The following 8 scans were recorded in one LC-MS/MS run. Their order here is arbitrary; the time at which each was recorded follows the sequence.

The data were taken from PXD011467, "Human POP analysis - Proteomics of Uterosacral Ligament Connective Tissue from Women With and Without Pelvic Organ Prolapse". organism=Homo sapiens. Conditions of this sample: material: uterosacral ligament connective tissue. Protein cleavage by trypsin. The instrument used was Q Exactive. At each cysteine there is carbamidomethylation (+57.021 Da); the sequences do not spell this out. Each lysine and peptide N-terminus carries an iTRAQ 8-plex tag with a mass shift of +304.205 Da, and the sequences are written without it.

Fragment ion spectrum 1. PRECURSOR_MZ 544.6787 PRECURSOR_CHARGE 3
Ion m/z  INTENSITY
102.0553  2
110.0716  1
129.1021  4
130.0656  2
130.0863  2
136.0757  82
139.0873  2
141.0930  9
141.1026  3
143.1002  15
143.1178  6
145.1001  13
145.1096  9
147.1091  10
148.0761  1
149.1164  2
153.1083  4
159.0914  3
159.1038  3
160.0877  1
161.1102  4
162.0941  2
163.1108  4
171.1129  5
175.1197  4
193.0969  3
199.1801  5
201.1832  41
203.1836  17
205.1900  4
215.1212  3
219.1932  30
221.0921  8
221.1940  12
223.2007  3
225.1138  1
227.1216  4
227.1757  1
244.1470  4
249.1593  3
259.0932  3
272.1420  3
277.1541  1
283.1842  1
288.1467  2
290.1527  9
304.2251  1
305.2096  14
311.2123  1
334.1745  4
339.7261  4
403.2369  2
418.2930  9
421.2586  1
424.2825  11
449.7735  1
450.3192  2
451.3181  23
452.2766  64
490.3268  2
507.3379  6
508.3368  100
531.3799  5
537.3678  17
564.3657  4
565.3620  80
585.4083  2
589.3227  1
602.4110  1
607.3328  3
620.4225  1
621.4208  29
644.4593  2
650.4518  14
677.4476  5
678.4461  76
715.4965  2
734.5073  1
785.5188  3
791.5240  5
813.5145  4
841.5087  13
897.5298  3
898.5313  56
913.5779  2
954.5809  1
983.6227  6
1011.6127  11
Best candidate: FLLYGLLGK (99%)
Fragment matches:
451.3181 → y1
508.3368 → y2
621.4208 → y3
311.2123 → y3²⁺
734.5073 → y4
791.5240 → y5
954.5809 → y6
452.2766 → b1
565.3620 → b2
678.4461 → b3
841.5087 → b4
898.5313 → b5
1011.6127 → b6
490.3268 → y2-H2O
424.2825 → a1
537.3678 → a2
650.4518 → a3
813.5145 → a4
983.6227 → a6
143.1178 → int. GL-CO
171.1129 → int. GL
193.0969 → int. YG-CO
199.1801 → int. LL-CO
221.0921 → int. YG
227.1757 → int. LL
249.1593 → int. LY-CO
277.1541 → int. LY
334.1745 → int. LYG
136.0757 → imm. Y
305.2096 → intact tag
Elution time: 82.0 minutes

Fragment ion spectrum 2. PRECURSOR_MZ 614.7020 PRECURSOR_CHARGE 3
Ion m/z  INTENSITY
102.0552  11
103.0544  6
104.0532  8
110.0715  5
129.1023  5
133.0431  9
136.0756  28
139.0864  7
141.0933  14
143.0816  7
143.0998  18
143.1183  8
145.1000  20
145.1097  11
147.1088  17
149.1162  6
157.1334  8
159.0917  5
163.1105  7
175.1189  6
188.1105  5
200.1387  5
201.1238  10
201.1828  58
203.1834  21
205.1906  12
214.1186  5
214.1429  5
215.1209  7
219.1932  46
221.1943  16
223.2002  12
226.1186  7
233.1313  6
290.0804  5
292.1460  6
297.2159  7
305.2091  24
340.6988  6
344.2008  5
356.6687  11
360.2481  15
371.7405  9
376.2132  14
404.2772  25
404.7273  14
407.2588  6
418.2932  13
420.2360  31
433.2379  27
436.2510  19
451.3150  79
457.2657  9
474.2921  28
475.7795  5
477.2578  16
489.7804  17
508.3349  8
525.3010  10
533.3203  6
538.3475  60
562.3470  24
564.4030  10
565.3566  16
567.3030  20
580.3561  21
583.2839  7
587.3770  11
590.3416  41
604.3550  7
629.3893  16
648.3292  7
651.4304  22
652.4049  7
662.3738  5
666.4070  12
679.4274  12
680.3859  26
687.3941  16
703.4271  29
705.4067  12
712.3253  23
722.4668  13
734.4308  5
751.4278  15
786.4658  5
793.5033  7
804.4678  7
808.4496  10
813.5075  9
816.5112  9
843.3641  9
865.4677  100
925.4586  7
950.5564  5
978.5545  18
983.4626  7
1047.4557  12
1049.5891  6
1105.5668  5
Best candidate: DFLAGGIAAAISK (99%)
Fragment matches:
451.3150 → y1
538.3475 → y2
651.4304 → y3
722.4668 → y4
793.5033 → y5
420.2360 → b1
567.3030 → b2
680.3859 → b3
751.4278 → b4
808.4496 → b5
865.4677 → b6
978.5545 → b7
1049.5891 → b8
629.3893 → y11-H2O²⁺
662.3738 → b3-H2O
950.5564 → a7
214.1186 → int. AAA
305.2091 → intact tag
Another precursor seems to contribute: MM(ox)EMFGLVEK, charge 3, m/z 613.66; its peaks: y2 580.3561, b2 583.2839, y3 679.4274, b3 712.3253, b4 843.3641, b6 1047.4557
Elution time: 66.5 minutes

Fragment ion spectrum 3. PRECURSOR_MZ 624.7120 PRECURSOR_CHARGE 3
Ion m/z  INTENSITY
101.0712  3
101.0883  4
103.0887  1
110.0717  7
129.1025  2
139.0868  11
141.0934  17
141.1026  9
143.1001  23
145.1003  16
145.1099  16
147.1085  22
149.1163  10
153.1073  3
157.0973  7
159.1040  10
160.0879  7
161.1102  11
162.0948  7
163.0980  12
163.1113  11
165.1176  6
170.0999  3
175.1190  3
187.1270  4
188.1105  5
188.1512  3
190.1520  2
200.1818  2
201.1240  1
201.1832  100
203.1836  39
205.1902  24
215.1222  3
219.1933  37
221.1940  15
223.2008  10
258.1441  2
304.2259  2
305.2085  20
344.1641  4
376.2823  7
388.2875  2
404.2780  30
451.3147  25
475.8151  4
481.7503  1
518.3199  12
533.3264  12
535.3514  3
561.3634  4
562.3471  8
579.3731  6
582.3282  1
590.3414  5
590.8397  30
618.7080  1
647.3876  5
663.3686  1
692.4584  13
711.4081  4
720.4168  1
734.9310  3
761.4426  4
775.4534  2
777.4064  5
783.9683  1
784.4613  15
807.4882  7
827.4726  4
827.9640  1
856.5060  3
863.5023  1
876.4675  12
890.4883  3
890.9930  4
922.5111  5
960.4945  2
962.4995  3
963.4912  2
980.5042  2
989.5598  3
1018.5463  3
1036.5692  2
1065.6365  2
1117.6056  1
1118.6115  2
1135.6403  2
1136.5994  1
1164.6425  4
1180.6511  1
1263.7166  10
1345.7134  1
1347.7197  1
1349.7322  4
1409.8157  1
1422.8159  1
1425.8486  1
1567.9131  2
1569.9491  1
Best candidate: VNKDDIQK (99%)
Fragment matches:
451.3147 → y1
579.3731 → y2
692.4584 → y3
807.4882 → y4
922.5111 → y5
734.9310 → y7²⁺
404.2780 → b1
518.3199 → b2
475.8151 → b3²⁺
1065.6365 → b4
533.3264 → b4²⁺
590.8397 → b5²⁺
647.3876 → b6²⁺
711.4081 → b7²⁺
561.3634 → y2-H2O
562.3471 → y2-NH3
582.3282 → b5-NH3²⁺
376.2823 → a1
618.7080 → prec-H2O³⁺
101.0712 → imm. Q
305.2085 → intact tag
Elution time: 27.3 minutes

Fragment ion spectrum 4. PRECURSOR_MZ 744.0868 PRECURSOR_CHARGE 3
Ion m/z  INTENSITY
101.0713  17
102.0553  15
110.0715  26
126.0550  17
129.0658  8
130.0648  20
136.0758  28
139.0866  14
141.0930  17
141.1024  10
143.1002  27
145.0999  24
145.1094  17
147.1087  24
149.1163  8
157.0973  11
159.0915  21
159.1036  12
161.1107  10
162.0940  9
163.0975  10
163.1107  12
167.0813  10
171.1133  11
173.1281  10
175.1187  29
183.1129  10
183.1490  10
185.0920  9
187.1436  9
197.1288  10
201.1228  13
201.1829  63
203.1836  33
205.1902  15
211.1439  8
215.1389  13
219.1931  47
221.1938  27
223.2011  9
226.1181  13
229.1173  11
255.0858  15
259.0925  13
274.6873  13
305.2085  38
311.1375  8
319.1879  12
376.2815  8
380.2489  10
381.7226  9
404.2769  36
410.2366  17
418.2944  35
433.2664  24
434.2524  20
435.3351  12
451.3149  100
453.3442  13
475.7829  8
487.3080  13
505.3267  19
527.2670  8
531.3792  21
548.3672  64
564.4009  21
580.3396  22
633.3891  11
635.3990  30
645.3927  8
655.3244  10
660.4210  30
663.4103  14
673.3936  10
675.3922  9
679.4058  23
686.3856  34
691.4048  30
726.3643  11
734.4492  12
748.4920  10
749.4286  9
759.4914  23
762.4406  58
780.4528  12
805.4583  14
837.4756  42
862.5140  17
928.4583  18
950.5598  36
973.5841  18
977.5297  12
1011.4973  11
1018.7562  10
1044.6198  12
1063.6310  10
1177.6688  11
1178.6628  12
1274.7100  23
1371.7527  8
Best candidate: VTWAPPPSIDLTNFLVR (99%)
Fragment matches:
175.1187 → y1
749.4286 → y6
862.5140 → y7
977.5297 → y8
1177.6688 → y10
1274.7100 → y11
1371.7527 → y12
686.3856 → y12²⁺
404.2769 → b1
505.3267 → b2
691.4048 → b3
762.4406 → b4
673.3936 → b3-H2O
376.2815 → a1
663.4103 → a3
734.4492 → a4
159.0915 → imm. W
Another precursor seems to contribute: QFVTGIIDSLTISPK, charge 3, m/z 743.11; its peaks: y1 451.3149, y2 548.3672, b2 580.3396, y3 635.3990, b3 679.4058, b4 780.4528, b5 837.4756, b6 950.5598, b8 1178.6628
Elution time: 85.2 minutes

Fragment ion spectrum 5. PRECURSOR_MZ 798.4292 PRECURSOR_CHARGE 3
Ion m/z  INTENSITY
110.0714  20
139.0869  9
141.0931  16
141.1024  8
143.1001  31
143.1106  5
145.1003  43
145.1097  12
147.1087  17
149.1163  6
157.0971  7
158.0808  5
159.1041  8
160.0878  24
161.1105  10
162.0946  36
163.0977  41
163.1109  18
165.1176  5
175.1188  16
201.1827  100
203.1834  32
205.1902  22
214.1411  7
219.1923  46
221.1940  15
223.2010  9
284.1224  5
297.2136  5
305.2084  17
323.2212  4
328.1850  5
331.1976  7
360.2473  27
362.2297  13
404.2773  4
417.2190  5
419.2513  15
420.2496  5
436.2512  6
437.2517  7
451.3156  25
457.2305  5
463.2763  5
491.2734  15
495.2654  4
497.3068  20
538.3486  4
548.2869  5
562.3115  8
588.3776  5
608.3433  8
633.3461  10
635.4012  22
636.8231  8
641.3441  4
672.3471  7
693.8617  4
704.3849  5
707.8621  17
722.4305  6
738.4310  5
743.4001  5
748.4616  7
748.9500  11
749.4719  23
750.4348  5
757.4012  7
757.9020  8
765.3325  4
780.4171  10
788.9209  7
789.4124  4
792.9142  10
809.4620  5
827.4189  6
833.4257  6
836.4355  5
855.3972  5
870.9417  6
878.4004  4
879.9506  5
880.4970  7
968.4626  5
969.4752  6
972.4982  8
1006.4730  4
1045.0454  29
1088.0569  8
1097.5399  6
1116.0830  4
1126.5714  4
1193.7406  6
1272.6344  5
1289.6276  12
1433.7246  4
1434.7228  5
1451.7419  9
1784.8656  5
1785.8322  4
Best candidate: GEAAAERPGEAAVASSPSK (99%)
Fragment matches:
451.3156 → y1
538.3486 → y2
635.4012 → y3
722.4305 → y4
809.4620 → y5
880.4970 → y6
362.2297 → b1
491.2734 → b2
562.3115 → b3
633.3461 → b4
704.3849 → b5
833.4257 → b6
495.2654 → b7²⁺
1272.6344 → b10
636.8231 → b10²⁺
672.3471 → b11²⁺
707.8621 → b12²⁺
757.4012 → b13²⁺
792.9142 → b14²⁺
836.4355 → b15²⁺
879.9506 → b16²⁺
972.4982 → b7-NH3
1126.5714 → b9-NH3
827.4189 → b15-H2O²⁺
870.9417 → b16-H2O²⁺
463.2763 → a2
305.2084 → intact tag
757.9020 → b13²⁺ 13C
Elution time: 25.7 minutes

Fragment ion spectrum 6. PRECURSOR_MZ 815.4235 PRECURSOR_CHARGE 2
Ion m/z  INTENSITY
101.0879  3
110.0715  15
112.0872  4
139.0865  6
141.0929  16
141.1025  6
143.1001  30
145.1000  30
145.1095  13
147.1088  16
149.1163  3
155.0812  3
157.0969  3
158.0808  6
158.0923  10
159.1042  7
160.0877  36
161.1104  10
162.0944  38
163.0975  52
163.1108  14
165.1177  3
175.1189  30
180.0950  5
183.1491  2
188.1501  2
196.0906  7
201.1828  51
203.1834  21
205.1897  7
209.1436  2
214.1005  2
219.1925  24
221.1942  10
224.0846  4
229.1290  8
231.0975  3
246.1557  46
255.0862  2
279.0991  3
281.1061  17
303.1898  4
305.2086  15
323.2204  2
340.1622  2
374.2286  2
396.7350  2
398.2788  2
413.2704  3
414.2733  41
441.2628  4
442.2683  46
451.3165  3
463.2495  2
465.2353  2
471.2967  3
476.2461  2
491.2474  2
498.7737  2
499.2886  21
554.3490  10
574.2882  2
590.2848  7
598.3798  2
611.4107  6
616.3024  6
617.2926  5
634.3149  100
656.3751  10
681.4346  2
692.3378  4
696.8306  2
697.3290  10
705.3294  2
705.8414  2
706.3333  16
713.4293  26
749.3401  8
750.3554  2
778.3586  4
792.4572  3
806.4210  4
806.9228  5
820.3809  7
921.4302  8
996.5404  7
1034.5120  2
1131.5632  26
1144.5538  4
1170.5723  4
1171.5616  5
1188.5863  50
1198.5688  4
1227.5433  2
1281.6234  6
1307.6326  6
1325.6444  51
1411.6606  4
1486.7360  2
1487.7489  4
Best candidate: HGPLTADGTTEAR (99%)
Fragment matches:
175.1189 → y1
246.1557 → y2
476.2461 → y4
634.3149 → y6
749.3401 → y7
820.3809 → y8
921.4302 → y9
1034.5120 → y10
1131.5632 → y11
1188.5863 → y12
442.2683 → b1
499.2886 → b2
441.2628 → b6²⁺
996.5404 → b7
498.7737 → b7²⁺
158.0923 → y1-NH3
229.1290 → y2-NH3
616.3024 → y6-H2O
617.2926 → y6-NH3
1170.5723 → y12-H2O
1171.5616 → y12-NH3
414.2733 → a1
471.2967 → a2
806.4210 → prec-H2O²⁺
806.9228 → prec-NH3²⁺
155.0812 → int. GP
231.0975 → int. TE
110.0715 → imm. H
112.0872 → imm. R-NH3
Elution time: 18.1 minutes

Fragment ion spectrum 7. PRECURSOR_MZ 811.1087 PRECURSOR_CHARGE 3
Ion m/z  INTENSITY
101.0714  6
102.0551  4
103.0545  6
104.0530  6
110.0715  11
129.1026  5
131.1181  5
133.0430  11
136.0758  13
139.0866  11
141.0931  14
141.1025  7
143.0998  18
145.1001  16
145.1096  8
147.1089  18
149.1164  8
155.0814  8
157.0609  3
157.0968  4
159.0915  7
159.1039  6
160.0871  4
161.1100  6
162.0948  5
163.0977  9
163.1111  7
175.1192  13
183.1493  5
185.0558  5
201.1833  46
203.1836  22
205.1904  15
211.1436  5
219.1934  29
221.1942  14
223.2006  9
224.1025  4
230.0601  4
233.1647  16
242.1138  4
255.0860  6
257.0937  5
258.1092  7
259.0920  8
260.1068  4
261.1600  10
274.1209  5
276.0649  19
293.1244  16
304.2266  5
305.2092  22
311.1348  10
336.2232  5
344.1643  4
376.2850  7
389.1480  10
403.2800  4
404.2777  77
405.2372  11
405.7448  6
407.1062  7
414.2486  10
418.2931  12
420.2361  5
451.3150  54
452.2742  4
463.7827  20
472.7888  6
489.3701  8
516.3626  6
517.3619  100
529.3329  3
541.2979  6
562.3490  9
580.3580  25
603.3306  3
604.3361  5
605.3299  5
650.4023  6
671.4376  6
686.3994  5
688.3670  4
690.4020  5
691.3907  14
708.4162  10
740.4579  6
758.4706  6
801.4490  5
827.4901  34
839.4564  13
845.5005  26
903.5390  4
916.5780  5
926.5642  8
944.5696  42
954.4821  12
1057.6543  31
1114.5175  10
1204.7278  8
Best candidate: VLPGSSVLFLCDMQEK (99%)
Fragment matches:
451.3150 → y1
580.3580 → y2
708.4162 → y3
839.4564 → y4
420.2361 → y4²⁺
954.4821 → y5
1114.5175 → y6
404.2777 → b1
517.3619 → b2
671.4376 → b4
758.4706 → b5
845.5005 → b6
944.5696 → b7
1057.6543 → b8
1204.7278 → b9
562.3490 → y2-H2O
690.4020 → y3-H2O
691.3907 → y3-NH3
740.4579 → b5-H2O
827.4901 → b6-H2O
926.5642 → b7-H2O
376.2850 → a1
489.3701 → a2
916.5780 → a7
155.0814 → int. PG
183.1493 → int. LP-CO
211.1436 → int. LP
224.1025 → int. PGS-H2O
233.1647 → int. LF-CO
242.1138 → int. PGS
258.1092 → int. QE
260.1068 → int. MQ
261.1600 → int. LF
274.1209 → int. LC
276.0649 → int. CD
389.1480 → int. LCD
407.1062 → int. CDM
541.2979 → int. PGSSVL
101.0714 → imm. Q
102.0551 → imm. E
104.0530 → imm. M
133.0430 → imm. C(cam)
305.2092 → intact tag
Elution time: 70.5 minutes

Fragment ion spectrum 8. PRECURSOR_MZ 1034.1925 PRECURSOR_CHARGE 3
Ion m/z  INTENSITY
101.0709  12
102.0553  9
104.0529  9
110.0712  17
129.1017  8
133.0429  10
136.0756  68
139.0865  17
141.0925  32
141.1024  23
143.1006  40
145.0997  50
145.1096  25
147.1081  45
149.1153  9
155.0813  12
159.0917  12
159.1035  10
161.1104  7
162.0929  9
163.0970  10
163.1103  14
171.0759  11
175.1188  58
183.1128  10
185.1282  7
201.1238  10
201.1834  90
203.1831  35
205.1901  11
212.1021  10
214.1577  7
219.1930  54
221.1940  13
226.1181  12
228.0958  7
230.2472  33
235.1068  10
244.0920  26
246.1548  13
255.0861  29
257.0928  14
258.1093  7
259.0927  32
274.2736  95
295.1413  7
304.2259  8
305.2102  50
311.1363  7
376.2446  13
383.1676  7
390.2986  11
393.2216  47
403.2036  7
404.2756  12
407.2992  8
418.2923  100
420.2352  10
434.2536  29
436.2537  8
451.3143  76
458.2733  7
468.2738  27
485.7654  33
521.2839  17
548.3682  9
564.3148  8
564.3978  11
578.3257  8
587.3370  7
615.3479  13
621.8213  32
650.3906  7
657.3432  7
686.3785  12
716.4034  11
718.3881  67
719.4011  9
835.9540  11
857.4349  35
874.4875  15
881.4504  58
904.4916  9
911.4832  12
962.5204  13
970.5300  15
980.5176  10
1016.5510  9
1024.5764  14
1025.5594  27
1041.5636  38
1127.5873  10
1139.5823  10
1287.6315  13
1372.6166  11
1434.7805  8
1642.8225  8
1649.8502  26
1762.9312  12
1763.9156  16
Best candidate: YFAGNLASGGAAGATSLCFVYPLDFAR (90%)
Fragment matches:
175.1188 → y1
246.1548 → y2
393.2216 → y3
718.3881 → y6
881.4504 → y7
980.5176 → y8
1127.5873 → y9
1287.6315 → y10
468.2738 → b1
615.3479 → b2
686.3785 → b3
857.4349 → b5
970.5300 → b6
1041.5636 → b7
962.5204 → y8-H2O
133.0429 → imm. C(cam)
136.0756 → imm. Y
305.2102 → intact tag
Elution time: 95.2 minutes